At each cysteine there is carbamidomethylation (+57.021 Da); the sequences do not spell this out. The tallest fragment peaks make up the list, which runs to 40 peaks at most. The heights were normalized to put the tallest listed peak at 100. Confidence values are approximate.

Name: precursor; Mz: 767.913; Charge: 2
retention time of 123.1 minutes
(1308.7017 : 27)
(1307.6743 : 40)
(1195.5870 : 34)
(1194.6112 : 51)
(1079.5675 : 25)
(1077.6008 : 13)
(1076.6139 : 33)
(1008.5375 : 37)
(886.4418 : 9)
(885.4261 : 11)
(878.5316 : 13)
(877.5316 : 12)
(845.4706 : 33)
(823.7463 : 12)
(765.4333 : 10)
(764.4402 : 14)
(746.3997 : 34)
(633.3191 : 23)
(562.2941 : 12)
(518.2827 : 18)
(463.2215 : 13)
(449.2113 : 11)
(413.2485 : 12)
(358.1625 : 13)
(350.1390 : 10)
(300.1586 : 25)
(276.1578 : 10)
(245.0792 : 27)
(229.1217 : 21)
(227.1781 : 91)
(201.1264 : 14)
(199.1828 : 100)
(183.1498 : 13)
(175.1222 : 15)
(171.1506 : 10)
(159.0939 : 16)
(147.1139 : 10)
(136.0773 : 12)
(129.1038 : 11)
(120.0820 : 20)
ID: DELTPIESAVSVFK
Certainty: 0.65
Other contenders: another sequence or form (prob. 0.35)
Measured neutral mass: 1533.811 Da
Ions assigned:
| m/z | ion |
|---|---|
| 120.0820 | imm F |
| 129.1038 | y1-H2O |
| 147.1139 | y1 |
| 245.0792 | b2 |
| 358.1625 | b3 |
| 885.4261 | b8 |
| 1076.6139 | y10 |

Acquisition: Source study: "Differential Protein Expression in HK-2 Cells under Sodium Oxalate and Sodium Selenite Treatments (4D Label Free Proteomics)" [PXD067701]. Species of origin: Homo sapiens. Conditions of this sample: strain: HK-2; material: cells; treatment: sodium oxalate. Digestion was done with trypsin. Tandem mass spectra were obtained on Q Exactive by means of HCD fragmentation.